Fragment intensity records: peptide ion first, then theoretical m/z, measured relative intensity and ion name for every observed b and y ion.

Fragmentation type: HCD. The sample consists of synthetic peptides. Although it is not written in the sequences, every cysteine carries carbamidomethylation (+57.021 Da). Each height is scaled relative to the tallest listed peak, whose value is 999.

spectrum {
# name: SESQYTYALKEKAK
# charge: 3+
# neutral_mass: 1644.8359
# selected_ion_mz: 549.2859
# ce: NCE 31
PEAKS
147.1128 | 80 (y(1))
217.0819 | 420 (b(2))
218.1499 | 60 (y(2))
304.1139 | 40 (b(3))
346.2449 | 30 (y(3))
394.2554 | 20 (y(7)++)
475.2875 | 50 (y(4))
475.7871 | 30 (y(8)++)
526.3110 | 120 (y(9)++)
603.3824 | 70 (y(5))
607.8426 | 380 (y(10)++)
671.8719 | 80 (y(11)++)
696.2835 | 10 (b(6))
715.3879 | 999 (y(12)++)
779.9092 | 50 (y(13)++)
787.5036 | 80 (y(7))
950.5670 | 90 (y(8))
1051.6146 | 90 (y(9))
1214.6780 | 80 (y(10))
}

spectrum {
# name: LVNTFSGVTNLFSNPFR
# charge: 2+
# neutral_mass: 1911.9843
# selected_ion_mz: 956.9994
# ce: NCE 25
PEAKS
175.1190 | 70 (y(1))
213.1598 | 170 (b(2))
322.1874 | 30 (y(2))
327.2027 | 190 (b(3))
419.2401 | 480 (y(3))
428.2504 | 240 (b(4))
533.2831 | 200 (y(4))
575.3188 | 150 (b(5))
620.3151 | 350 (y(5))
626.3276 | 30 (y(11)++)
662.3508 | 90 (b(6))
719.3723 | 70 (b(7))
743.3779 | 40 (y(13)++)
767.3835 | 400 (y(6))
793.9017 | 20 (y(14)++)
818.4407 | 110 (b(8))
850.9232 | 90 (y(15)++)
880.4676 | 140 (y(7))
900.4574 | 10 (y(16)++)
919.4883 | 40 (b(9))
994.5105 | 250 (y(8))
1033.5312 | 40 (b(10))
1095.5582 | 779 (y(9))
1146.6154 | 100 (b(11))
1194.6266 | 130 (y(10))
1251.6481 | 559 (y(11))
1293.6837 | 40 (b(12))
1338.6801 | 999 (y(12))
1380.7158 | 20 (b(13))
1485.7485 | 340 (y(13))
1494.7587 | 30 (b(14))
1586.7961 | 110 (y(14))
1700.8391 | 60 (y(15))
}

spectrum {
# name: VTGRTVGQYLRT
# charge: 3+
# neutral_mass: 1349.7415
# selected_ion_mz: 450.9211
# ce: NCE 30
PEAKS
120.0655 | 20 (y(1))
201.1234 | 40 (b(2))
276.1666 | 20 (y(2))
389.2507 | 50 (y(3))
515.2936 | 20 (b(5))
552.3140 | 100 (y(4))
575.8200 | 559 (y(10)++)
614.3621 | 10 (b(6))
626.3439 | 999 (y(11)++)
671.3835 | 20 (b(7))
680.3726 | 20 (y(5))
737.3940 | 50 (y(6))
799.4421 | 20 (b(8))
937.5101 | 10 (y(8))
}

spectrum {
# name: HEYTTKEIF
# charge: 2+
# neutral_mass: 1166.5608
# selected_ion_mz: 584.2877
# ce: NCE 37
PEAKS
166.0863 | 470 (y(1))
267.1088 | 999 (b(2))
279.1703 | 190 (y(2))
380.6848 | 40 (b(6)++)
430.1721 | 320 (b(3))
445.2061 | 609 (b(7)++)
501.7482 | 120 (b(8)++)
531.2198 | 180 (b(4))
536.3079 | 40 (y(4))
632.2675 | 270 (b(5))
760.3624 | 190 (b(6))
889.4050 | 140 (b(7))
}

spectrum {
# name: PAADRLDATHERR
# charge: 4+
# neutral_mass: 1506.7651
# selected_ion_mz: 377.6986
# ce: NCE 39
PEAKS
166.1137 | 240 (y(2)++)
169.0972 | 110 (b(2))
175.1190 | 999 (y(1))
230.6350 | 30 (y(3)++)
240.1343 | 20 (b(3))
299.1644 | 110 (y(4)++)
331.2201 | 100 (y(2))
349.6883 | 60 (y(5)++)
385.2068 | 609 (y(6)++)
442.7203 | 100 (y(7)++)
447.2324 | 80 (y(11)+++)
460.2627 | 50 (y(3))
470.9114 | 190 (y(12)+++)
499.2623 | 110 (y(8)++)
597.3216 | 30 (y(4))
624.3464 | 10 (b(6))
698.3693 | 10 (y(5))
}

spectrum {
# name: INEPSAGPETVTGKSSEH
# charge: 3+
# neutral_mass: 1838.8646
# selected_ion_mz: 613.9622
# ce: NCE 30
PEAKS
156.0768 | 140 (y(1))
228.1343 | 400 (b(2))
357.1768 | 200 (b(3))
459.1834 | 50 (y(4))
586.2831 | 140 (y(11)++)
587.2784 | 40 (y(5))
614.7938 | 280 (y(12)++)
644.2998 | 30 (y(6))
650.3124 | 110 (y(13)++)
693.8284 | 200 (y(14)++)
742.3548 | 999 (y(15)++)
745.3475 | 120 (y(7))
806.8761 | 110 (y(16)++)
844.4159 | 30 (y(8))
863.8976 | 70 (y(17)++)
945.4636 | 40 (y(9))
1074.5062 | 20 (y(10))
1171.5590 | 40 (y(11))
1228.5804 | 40 (y(12))
}